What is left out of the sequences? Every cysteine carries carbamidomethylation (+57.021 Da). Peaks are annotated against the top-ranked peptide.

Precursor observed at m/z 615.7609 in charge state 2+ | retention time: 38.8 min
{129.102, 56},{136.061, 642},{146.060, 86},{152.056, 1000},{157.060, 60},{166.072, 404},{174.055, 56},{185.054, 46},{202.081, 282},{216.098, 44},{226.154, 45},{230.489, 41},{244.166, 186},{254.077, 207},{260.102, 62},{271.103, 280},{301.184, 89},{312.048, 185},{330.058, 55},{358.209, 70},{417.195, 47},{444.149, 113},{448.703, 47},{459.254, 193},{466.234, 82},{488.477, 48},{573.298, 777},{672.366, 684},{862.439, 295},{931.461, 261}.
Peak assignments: y2 +PK = 244.166 | y7 = 862.439 | b2 +NS = 202.081 | y1-H2O = 129.102 | y2-H2O = 226.154 | y8-H3PO4 = 931.461 | y8-H3PO4 2+ = 466.234 | b2-NH3 = 185.054 | b3-H3PO4 = 271.103
ID: NSS[Phospho]NT[Phospho]LPIPK, 0.90
Modified residues: phosphorylation on S3 and phosphorylation on T5; Elemental formula: C46H81N13O22P2; Matched intensity: 24%; Source protein: Collagen alpha-1(XVII) chain (COL17A1, Q9UMD9); Location: 178-187; Organism: Homo sapiens; Residues the ladder does not order: N1-S2, N4-I8, P9-K10

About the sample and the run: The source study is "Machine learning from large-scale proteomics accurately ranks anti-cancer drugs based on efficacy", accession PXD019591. The sample originates from Homo sapiens. The sample: material: cancer cell line. For digestion, trypsin was used. Instrument for these spectra: Q Exactive Plus.